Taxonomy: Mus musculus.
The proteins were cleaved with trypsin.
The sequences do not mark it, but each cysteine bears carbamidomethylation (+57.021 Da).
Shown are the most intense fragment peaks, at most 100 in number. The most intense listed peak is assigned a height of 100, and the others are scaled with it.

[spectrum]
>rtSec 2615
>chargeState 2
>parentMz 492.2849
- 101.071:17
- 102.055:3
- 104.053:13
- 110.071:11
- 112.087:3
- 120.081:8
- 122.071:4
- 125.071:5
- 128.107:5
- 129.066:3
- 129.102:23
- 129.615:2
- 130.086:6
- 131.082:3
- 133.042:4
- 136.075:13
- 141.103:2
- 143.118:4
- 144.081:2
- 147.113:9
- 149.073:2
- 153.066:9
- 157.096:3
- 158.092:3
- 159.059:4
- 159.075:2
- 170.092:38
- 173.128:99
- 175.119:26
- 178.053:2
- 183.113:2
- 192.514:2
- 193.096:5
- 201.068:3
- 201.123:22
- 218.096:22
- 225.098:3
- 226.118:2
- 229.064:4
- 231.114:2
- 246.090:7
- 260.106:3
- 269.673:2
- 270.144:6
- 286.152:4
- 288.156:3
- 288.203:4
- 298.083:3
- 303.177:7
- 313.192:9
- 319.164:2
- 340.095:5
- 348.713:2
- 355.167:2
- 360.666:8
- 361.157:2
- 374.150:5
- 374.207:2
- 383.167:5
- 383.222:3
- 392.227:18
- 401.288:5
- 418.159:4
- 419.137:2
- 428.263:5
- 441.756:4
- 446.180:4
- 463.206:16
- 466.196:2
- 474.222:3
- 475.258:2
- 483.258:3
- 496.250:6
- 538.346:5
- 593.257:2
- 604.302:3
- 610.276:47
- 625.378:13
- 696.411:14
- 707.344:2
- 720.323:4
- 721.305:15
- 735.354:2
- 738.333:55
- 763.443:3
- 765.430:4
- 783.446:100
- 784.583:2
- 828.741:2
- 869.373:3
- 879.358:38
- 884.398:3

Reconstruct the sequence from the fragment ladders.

A neutral mass of 982.555 Da follows from the precursor at m/z 492.2849 with charge 2+.

y series, read from the C-terminus, starting from water plus a proton (19.018):
y1 175.119: +156.101 = R
y2 288.203: +113.084 = L/I
y3 401.288: +113.085 = L/I
y4 538.346: +137.058 = H
y5 625.378: +87.032 = S
y6 696.411: +71.033 = A
y7 783.446: +87.035 = S
Remaining mass between the last y ion and MH+: 200.12 = a mass that would fit L/I + S, or T + V

From a start of one proton (1.007), the b ions read from the N-terminal end:
b2 201.123: +200.116 = a mass that would fit L/I + S, or T + V
b3 288.156: +87.033 = S

From these steps alone: {200.116}SASHLLR. L stands for leucine or isoleucine, which have the same mass.

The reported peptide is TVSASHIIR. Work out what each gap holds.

200.116 Da is TV, whose residues add up to 200.116.
Calculated mass 982.556 Da; observed 982.555 Da.

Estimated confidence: confident, 99%
Labelled peaks: 110.071 immonium H; 112.087 immonium R-NH3; 131.082 internal SA-CO; 158.092 y1-NH3; 159.075 internal SA; 173.128 a2; 175.119 y1; 183.113 b2-H2O; 201.123 b2; 225.098 internal SH; 269.673 y4++; 270.144 b3-H2O; 288.156 b3; 288.203 y2; 313.192 y5++; 348.713 y6++; 383.167 internal SASH; 383.222 y7-H2O++; 392.227 y7++; 401.288 y3; 441.756 y8++; 538.346 y4; 625.378 y5; 696.411 y6; 765.430 y7-H2O; 783.446 y7